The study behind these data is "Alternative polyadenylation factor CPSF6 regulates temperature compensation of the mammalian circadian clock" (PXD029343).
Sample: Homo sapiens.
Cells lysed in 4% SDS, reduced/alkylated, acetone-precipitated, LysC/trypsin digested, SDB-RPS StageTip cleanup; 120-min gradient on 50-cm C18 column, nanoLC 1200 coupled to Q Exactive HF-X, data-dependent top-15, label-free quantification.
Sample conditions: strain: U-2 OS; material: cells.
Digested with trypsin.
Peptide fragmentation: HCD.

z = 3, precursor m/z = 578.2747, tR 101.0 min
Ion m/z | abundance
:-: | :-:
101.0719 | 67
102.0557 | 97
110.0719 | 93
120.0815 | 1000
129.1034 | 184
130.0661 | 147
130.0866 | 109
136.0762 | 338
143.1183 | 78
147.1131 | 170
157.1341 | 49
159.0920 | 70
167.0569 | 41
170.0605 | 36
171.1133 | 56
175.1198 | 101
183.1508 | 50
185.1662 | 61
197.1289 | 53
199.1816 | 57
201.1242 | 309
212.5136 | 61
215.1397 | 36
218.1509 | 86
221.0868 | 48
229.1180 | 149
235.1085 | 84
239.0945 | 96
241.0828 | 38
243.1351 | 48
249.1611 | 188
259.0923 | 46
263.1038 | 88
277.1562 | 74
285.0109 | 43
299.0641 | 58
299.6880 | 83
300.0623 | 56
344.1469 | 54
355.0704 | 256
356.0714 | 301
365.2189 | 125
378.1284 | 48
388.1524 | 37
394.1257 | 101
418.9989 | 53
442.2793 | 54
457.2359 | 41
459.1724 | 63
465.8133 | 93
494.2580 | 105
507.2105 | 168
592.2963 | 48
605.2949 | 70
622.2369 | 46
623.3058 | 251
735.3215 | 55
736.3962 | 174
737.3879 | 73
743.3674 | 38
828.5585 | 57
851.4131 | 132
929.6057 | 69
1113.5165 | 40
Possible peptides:
1. LYDDIDFDIEEFAK (confidence 99%)
Formula: C80H113N15O28
Calculated monoisotopic mass: 1731.7879 Da
Error: +8.3 ppm
Matched intensity: 63%
Backbone bonds with an ion: 11 of 13
Organism: Homo sapiens
Measured neutral mass: 1731.802 Da
Order not shown by the fragments: L1-Y2
Peak annotations:
m/z 120.0815: immonium F
m/z 136.0762: immonium Y
m/z 201.1242: y2-NH3
m/z 623.3058: y5
m/z 249.1611: a2
m/z 129.1034: y1-H2O
m/z 736.3962: y6
m/z 147.1131: y1
m/z 507.2105: b4
m/z 229.1180: internal DI
m/z 851.4131: y7
m/z 365.2189: y3
m/z 130.0866: y1-NH3
m/z 494.2580: y4
m/z 394.1257: internal YDD
m/z 102.0557: immonium E
m/z 263.1038: internal DF
m/z 218.1509: y2
m/z 235.1085: internal DF-CO
m/z 277.1562: b2
m/z 605.2949: y5-H2O
m/z 459.1724: internal DDID
m/z 735.3215: b6
m/z 344.1469: internal DDI
m/z 243.1351: internal IE
m/z 378.1284: internal DFD
m/z 259.0923: internal EE
m/z 1113.5165: y9
m/z 241.0828: internal EE-H2O
m/z 215.1397: internal IE-CO